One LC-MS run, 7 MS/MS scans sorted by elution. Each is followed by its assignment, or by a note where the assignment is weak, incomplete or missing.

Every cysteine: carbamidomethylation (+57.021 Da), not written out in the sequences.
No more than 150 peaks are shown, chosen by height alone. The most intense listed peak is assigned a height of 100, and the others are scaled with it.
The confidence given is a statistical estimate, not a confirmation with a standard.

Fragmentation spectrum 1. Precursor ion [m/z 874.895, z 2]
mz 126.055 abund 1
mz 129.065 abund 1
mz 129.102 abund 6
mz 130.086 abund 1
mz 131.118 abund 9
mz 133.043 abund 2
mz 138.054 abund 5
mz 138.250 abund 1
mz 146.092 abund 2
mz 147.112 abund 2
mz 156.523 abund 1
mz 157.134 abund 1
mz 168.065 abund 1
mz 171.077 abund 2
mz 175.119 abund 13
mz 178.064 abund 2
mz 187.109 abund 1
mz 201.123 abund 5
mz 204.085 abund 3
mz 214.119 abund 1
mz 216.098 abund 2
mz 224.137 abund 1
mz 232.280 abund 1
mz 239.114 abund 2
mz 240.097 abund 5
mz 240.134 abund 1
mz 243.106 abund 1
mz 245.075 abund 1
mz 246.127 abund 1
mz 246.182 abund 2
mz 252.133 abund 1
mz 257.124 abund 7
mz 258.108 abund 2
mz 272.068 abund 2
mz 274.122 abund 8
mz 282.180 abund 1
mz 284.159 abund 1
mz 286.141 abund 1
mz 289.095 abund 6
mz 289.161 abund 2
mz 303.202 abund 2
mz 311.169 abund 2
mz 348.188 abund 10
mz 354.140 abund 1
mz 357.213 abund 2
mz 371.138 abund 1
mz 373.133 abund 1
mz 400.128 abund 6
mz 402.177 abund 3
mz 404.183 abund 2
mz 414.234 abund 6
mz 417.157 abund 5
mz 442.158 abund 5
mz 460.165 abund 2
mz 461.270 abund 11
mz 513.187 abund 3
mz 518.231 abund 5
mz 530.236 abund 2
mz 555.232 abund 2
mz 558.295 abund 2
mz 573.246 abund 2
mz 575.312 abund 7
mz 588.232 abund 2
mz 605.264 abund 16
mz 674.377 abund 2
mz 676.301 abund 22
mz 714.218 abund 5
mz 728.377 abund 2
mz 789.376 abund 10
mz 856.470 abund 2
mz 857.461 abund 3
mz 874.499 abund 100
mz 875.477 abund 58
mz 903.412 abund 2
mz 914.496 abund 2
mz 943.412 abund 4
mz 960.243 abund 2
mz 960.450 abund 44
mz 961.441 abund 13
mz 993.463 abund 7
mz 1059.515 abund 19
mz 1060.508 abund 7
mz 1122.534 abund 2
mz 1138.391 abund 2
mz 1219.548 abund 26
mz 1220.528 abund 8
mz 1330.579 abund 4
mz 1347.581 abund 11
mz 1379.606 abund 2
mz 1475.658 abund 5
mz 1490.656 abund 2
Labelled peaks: immonium C(cam) at 133.043 | y1+ at 175.119 | a2+ at 246.127 | int QQ at 257.124 | b2+ at 274.122 | int CQ at 289.095 | b3+ at 402.177 | y3+ at 404.183 | int CQQ at 417.157 | y4+ at 518.231 | b4+ at 530.236 | y5-NH3+ at 588.232 | y5+ at 605.264 | y6+ at 676.301 | y7+ at 789.376 | y8+ at 903.412 | y9-NH3+ at 943.412 | y9+ at 960.450 | y10+ at 1059.515 | y11+ at 1219.548 | y12-NH3+ at 1330.579 | y12+ at 1347.581 | y13+ at 1475.658
Call: LCQQCVGNLASNNDR 99%
PTMs: only the fixed ones | Theoretical neutral mass: 1747.7730 Da | Intensity explained: 38% | Cleavages seen: 12 of 14 | Source protein: Transferrin (Tsf1, Q86PH6) | Position in protein: 544-558 | Observed mass: 1747.775 Da

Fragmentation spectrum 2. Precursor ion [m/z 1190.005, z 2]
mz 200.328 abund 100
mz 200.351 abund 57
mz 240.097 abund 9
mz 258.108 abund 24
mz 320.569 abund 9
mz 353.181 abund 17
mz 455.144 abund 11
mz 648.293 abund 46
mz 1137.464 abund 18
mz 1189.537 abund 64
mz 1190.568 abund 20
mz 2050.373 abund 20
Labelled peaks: b2-H2O+ at 240.097 | b2+ at 258.108 | b3-H2O+ at 353.181 | y7+ at 648.293 | y12+ at 1137.464
Call: EQLVEGDGGGAGGDGDSMVGGGNSEK 60%
Observed mass: 2377.995 Da

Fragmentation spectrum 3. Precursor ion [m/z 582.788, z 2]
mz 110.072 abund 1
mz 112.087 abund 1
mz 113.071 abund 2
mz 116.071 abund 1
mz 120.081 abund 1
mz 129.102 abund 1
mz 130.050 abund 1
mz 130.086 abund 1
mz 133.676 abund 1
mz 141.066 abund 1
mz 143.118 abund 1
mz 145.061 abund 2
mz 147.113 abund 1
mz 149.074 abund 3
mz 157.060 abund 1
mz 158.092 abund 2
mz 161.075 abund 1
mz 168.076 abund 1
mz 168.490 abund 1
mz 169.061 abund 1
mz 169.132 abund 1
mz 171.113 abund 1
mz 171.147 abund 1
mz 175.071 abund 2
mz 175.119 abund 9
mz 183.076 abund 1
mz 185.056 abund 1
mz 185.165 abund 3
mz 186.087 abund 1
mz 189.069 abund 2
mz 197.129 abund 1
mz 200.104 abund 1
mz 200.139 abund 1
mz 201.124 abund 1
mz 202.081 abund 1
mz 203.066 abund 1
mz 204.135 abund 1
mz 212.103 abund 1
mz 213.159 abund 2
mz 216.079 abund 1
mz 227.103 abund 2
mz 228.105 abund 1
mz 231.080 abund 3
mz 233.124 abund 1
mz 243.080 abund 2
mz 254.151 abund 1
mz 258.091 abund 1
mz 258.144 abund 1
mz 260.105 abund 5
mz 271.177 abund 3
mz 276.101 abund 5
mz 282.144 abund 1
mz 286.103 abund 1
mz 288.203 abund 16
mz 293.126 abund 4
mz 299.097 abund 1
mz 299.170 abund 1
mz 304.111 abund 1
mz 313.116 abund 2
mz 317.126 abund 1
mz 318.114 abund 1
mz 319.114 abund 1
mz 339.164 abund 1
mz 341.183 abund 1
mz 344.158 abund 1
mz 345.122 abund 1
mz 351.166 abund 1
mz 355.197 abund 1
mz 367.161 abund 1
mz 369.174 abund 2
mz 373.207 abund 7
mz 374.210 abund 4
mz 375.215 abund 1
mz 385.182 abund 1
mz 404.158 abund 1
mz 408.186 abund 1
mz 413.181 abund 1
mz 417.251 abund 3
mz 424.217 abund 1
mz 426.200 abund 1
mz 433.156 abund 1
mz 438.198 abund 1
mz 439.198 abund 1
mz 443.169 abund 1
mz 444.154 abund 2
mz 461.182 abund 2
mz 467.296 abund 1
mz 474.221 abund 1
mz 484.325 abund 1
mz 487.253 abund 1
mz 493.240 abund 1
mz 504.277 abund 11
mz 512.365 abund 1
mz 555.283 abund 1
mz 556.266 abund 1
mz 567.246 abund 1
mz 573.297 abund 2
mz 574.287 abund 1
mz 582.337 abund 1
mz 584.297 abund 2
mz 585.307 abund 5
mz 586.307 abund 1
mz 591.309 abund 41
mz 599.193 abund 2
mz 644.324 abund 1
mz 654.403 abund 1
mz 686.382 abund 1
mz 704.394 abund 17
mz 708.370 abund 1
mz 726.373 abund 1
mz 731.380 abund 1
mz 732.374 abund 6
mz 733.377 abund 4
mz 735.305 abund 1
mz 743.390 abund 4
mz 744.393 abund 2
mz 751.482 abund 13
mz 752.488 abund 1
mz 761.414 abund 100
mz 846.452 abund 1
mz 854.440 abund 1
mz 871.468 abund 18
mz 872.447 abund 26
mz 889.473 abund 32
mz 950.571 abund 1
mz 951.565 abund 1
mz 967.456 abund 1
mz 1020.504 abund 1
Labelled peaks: immonium R-NH3 at 112.087 | int GL-CO at 143.118 | b2+ at 145.061 | int SS-H2O at 157.060 | y1-NH3+ at 158.092 | int GM-CO at 161.075 | int GL at 171.113 | int SS at 175.071 | y1+ at 175.119 | int QG at 186.087 | int GM at 189.069 | int LS at 201.124 | b3-H2O+ at 258.091 | int GLS at 258.144 | int MQ at 260.105 | y2-NH3+ at 271.177 | b3+ at 276.101 | int SSE-H2O at 286.103 | y2+ at 288.203 | int QGL at 299.170 | int SSE at 304.111 | int GMQ at 317.126 | b4+ at 404.158 | b5-H2O+ at 443.169 | b5-NH3+ at 444.154 | b5+ at 461.182 | y4-NH3+ at 487.253 | y4+ at 504.277 | y5-H2O+ at 573.297 | y5-NH3+ at 574.287 | y5+ at 591.309 | y6-H2O+ at 686.382 | y6+ at 704.394 | y7+ at 761.414 | y8-H2O+ at 871.468 | y8-NH3+ at 872.447 | y8+ at 889.473 | y9+ at 1020.504
Call: SGMQGLSSELR 99%
PTMs: none | Theoretical neutral mass: 1163.5605 Da | Intensity explained: 72% | Cleavages seen: 8 of 10 | Source protein: Farnesol dehydrogenase (724721, A0A7M7G1U9) | Position in protein: 163-173 | Observed mass: 1163.561 Da

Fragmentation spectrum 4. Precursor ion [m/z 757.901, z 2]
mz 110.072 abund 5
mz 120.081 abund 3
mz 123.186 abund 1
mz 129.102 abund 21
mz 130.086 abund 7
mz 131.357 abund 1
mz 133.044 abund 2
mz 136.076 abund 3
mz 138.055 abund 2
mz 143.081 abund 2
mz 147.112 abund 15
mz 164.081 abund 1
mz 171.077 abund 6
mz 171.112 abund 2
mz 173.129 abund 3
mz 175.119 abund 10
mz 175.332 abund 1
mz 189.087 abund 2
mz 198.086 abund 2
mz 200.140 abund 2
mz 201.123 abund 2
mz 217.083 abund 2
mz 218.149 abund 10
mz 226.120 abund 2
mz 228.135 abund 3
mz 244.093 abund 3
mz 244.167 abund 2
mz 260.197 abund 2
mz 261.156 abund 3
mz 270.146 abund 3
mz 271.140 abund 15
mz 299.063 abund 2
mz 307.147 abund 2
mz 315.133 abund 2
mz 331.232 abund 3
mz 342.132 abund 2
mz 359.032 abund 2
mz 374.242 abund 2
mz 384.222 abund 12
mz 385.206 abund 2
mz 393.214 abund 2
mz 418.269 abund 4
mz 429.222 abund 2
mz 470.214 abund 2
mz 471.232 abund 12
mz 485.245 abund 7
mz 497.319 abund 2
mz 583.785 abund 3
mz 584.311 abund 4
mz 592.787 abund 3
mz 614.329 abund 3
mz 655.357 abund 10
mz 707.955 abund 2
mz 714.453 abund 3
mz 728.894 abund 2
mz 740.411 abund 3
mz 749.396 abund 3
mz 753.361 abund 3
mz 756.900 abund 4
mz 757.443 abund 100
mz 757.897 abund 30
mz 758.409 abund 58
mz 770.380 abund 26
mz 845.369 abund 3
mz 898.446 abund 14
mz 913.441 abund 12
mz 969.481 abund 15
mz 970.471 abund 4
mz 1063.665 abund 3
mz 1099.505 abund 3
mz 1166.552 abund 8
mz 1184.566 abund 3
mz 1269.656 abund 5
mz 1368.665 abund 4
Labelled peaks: y1-H2O+ at 129.102 | y1-NH3+ at 130.086 | y1+ at 147.112 | y2-H2O+ at 200.140 | y2-NH3+ at 201.123 | y2+ at 218.149 | int QD at 244.093 | int AQD at 315.133 | y3+ at 331.232 | y4+ at 418.269 | b4+ at 471.232 | b9++ at 485.245 | b11-H2O++ at 583.785 | b5+ at 584.311 | b11++ at 592.787 | b6+ at 655.357 | parent-NH3++ at 749.396 | b7-NH3+ at 753.361 | parent++ at 757.897 | b7+ at 770.380 | b8+ at 898.446 | b9+ at 969.481 | b11-H2O+ at 1166.552 | b11+ at 1184.566 | y12-H2O+ at 1269.656 | b13+ at 1368.665
Call: RAQDLADQAQSLAK 99%
PTMs: none | Theoretical neutral mass: 1513.7849 Da | Intensity explained: 42% | Cleavages seen: 10 of 13 | Source protein: Microtubule-associated protein futsch isoform X1 (LOC409051, A0A7M7L2Y3) | Position in protein: 5663-5676 | Observed mass: 1513.787 Da

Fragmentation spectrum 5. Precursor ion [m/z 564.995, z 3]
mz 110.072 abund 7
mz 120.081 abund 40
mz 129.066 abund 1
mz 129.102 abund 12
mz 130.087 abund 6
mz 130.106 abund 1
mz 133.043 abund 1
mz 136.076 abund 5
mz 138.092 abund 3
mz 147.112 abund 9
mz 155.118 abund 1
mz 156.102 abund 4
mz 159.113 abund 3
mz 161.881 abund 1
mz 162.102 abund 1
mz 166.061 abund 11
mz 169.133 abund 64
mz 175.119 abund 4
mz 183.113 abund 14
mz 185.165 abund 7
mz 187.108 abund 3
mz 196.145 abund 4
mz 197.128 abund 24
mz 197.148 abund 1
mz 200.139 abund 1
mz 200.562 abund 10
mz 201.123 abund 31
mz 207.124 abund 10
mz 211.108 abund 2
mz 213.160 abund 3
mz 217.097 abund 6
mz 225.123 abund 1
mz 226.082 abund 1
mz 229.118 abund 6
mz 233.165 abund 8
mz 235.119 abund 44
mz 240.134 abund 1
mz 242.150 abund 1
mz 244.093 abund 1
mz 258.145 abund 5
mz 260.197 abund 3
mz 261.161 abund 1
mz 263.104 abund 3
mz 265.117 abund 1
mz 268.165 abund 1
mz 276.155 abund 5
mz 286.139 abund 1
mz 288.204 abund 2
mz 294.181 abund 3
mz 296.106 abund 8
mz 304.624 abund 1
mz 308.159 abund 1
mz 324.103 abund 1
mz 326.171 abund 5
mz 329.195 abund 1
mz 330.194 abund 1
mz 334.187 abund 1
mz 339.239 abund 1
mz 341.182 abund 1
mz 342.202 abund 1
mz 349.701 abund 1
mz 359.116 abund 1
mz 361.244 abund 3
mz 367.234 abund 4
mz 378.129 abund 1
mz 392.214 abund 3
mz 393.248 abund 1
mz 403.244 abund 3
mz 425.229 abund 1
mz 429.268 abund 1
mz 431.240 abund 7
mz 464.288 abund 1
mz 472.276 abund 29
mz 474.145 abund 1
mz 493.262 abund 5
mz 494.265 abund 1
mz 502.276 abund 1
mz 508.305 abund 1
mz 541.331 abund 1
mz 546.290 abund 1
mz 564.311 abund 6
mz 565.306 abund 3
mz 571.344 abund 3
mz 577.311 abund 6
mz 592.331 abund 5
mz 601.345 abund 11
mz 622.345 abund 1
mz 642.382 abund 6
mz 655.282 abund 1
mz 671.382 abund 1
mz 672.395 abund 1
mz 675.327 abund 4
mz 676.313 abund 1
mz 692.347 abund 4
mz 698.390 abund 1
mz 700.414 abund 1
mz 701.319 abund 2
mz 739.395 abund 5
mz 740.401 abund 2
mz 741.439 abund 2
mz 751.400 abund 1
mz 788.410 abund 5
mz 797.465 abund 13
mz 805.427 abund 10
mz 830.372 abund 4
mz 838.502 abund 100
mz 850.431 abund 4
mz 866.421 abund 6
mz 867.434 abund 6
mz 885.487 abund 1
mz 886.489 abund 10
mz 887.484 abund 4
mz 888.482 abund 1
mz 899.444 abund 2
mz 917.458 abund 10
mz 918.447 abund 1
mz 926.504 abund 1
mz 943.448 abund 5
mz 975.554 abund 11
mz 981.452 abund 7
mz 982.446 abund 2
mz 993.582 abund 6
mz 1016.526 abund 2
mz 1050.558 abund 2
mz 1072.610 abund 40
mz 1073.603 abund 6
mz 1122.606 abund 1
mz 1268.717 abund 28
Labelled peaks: immonium H at 110.072 | y1-H2O+ at 129.102 | y1-NH3+ at 130.087 | y1-H2O+ isotope at 130.106 | y1+ at 147.112 | a2+ at 201.123 | b2-H2O+ at 211.108 | b2+ at 229.118 | y2-H2O+ at 258.145 | int PVA at 268.165 | y2+ at 276.155 | int PVP at 294.181 | b3-H2O+ at 308.159 | b3+ at 326.171 | int VPH at 334.187 | int PVAV at 367.234 | int VPVP at 393.248 | int PVPH at 431.240 | int PVAVP at 464.288 | y4+ at 472.276 | int PHPVA at 502.276 | y5+ at 571.344 | int PHPVAV at 601.345 | y6+ at 642.382 | y8+ at 838.502 | y9+ at 975.554 | y10+ at 1072.610
Call: EVPVPVPHPVAVPVEK 99%
PTMs: none | Theoretical neutral mass: 1691.9610 Da | Intensity explained: 38% | Cleavages seen: 10 of 15 | Source protein: Tetra-peptide repeat homeobox protein 1 (100578625, A0A7M7GBH3) | Position in protein: 55-70 | Observed mass: 1691.963 Da

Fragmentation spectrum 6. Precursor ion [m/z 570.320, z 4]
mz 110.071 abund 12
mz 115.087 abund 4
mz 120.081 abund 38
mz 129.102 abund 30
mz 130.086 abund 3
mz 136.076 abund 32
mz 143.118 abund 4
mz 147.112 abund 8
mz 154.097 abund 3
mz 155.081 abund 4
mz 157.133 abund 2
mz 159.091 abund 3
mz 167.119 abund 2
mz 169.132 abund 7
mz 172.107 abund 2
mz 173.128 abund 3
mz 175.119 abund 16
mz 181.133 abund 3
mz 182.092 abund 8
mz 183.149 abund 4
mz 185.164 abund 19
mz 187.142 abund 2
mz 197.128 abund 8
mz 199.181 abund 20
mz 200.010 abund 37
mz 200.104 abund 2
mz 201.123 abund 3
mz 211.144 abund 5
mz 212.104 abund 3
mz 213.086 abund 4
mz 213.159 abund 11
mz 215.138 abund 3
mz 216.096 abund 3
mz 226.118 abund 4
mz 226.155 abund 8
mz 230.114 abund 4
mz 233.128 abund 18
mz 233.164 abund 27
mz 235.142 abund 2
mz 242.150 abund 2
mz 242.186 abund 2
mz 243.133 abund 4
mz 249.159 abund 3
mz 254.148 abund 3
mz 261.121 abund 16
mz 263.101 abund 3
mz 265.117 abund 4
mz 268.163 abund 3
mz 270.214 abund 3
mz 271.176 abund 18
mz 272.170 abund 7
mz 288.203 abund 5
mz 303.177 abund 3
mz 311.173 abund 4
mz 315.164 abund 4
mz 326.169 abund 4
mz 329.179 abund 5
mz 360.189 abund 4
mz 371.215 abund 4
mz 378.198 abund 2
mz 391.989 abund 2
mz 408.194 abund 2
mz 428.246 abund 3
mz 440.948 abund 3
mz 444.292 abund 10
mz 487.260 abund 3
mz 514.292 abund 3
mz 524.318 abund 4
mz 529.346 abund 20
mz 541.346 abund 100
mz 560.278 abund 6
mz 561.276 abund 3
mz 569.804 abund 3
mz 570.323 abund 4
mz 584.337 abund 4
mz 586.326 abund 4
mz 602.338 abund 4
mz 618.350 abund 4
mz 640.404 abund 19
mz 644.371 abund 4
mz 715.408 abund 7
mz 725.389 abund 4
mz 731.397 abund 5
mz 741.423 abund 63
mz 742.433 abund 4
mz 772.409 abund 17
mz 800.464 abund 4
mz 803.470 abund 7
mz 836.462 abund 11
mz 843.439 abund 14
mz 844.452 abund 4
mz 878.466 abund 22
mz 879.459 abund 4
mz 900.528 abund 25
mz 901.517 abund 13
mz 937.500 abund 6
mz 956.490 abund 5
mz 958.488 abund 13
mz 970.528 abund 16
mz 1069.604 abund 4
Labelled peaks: immonium Y at 136.076 | a2+ at 172.107 | y1+ at 175.119 | b2-H2O+ at 182.092 | b2+ at 200.104 | int VPG at 254.148 | y5++ at 271.176 | y2+ at 288.203 | int PYV at 360.189 | y4+ at 444.292 | y5-NH3+ at 524.318 | y5+ at 541.346 | b10-H2O++ at 560.278 | parent++++ at 570.323 | y7+ at 803.470 | y8+ at 900.528 | b17-H2O++ at 937.500
Call: QALETPDRPELKPYVPGVIR 90%
PTMs: none | Theoretical neutral mass: 2277.2481 Da | Intensity explained: 27% | Cleavages seen: 7 of 19 | Source protein: Tropomodulin isoform X1 (409024, A0A7M7GN82) | Position in protein: 144-163 | Observed mass: 2277.251 Da

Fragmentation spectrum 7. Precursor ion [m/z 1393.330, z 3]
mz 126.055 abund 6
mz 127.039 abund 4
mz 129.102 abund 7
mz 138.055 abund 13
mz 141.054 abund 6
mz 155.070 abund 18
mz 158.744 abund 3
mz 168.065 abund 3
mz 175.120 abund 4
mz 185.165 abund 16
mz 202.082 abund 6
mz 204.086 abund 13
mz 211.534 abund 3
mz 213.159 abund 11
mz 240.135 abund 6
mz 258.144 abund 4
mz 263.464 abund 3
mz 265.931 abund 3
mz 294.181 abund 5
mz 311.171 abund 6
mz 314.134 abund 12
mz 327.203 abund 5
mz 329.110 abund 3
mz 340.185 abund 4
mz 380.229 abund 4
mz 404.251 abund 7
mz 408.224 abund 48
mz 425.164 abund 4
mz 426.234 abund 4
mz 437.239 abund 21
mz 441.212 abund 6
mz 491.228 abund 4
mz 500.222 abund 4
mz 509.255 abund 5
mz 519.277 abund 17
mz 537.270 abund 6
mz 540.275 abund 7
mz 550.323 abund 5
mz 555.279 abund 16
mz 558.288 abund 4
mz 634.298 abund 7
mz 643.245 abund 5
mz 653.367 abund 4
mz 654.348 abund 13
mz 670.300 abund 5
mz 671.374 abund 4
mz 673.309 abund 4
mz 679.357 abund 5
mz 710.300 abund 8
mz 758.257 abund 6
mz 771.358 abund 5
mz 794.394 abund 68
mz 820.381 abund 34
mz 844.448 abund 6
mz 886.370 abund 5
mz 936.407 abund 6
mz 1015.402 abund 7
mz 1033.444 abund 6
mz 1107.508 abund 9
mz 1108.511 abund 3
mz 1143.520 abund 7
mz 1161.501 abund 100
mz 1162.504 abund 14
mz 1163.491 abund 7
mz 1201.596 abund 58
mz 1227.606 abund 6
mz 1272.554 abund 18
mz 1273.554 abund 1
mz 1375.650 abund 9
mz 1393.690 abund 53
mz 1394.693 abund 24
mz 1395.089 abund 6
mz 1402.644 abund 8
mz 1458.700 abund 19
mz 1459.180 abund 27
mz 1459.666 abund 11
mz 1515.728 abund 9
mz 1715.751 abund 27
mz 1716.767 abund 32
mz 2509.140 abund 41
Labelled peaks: y1-H2O+ at 129.102 | a2+ at 185.165 | b2+ at 213.159 | y2-H2O+ at 258.144 | int PPV at 294.181 | int PVN at 311.171 | int DPT at 314.134 | b3+ at 327.203 | int PLE at 340.185 | y3+ at 404.251 | int PPVN at 408.224 | int PPLE at 437.239 | y4+ at 519.277 | b6-H2O+ at 540.275 | int PPLEI at 550.323 | int PTDIQ at 555.279 | b6+ at 558.288 | y5+ at 634.298 | b7-H2O+ at 653.367 | b7-NH3+ at 654.348 | b7+ at 671.374 | int PEDWDD at 758.257 | y6+ at 820.381 | y9+ at 1161.501 | y9+ isotope at 1162.504 | y10-NH3+ at 1272.554 | y10-NH3+ isotope at 1273.554 | y11+ at 1402.644 | y25++ at 1458.700 | y14+ at 1715.751 | y14+ isotope at 1716.767 | y21+ at 2509.140
Call: IVNSGSLLDDFTPPVNPPLEIEDPTDIQPEDWDDKEK 90%
PTMs: none | Theoretical neutral mass: 4176.9903 Da | Intensity explained: 52% | Cleavages seen: 13 of 36 | Source protein: Calnexin isoform X1 (552528, A0A7M7GL57) | Position in protein: 237-273 | Observed mass: 4176.968 Da

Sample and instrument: Origin (species): Apis mellifera. The protease used was trypsin. Data were collected on Q Exactive.